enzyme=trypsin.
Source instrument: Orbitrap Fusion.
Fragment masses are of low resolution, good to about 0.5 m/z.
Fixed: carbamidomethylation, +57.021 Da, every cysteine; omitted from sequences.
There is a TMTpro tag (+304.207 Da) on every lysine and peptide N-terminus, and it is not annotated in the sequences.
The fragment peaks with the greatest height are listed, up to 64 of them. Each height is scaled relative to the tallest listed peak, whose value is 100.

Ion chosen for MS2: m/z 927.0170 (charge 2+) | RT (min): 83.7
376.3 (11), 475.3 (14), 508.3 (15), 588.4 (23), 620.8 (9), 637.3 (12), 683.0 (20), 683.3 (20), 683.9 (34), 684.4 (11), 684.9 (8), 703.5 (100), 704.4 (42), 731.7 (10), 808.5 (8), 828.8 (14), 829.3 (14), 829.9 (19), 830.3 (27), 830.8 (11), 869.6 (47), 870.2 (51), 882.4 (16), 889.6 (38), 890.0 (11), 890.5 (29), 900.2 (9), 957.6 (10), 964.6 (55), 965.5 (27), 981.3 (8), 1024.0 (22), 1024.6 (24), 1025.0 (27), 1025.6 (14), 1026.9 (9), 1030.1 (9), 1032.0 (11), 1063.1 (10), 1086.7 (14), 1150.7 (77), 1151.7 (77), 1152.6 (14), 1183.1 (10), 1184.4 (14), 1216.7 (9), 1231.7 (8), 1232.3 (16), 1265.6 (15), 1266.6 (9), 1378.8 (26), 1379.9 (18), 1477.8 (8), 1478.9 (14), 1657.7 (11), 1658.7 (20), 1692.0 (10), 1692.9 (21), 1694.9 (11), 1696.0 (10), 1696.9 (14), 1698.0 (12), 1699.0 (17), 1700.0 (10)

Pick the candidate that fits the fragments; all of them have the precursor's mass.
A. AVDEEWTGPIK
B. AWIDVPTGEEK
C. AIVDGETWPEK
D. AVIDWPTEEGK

D; AVIDWPTEEGK.

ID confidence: confident
Fragment ions:
| m/z | ion |
|---|---|
| 376.3 | b(1) |
| 475.3 | b(2) |
| 508.3 | y(2) |
| 588.4 | b(3) |
| 637.3 | y(3) |
| 703.5 | b(4) |
| 704.4 | b(4) M+1 |
| 889.6 | b(5) |
| 964.6 | y(6) |
| 965.5 | y(6) M+1 |
| 1150.7 | y(7) |
| 1216.7 | b(8) |
| 1265.6 | y(8) |
| 1266.6 | y(8) M+1 |
| 1378.8 | y(9) |
| 1379.9 | y(9) M+1 |
| 1477.8 | y(10) |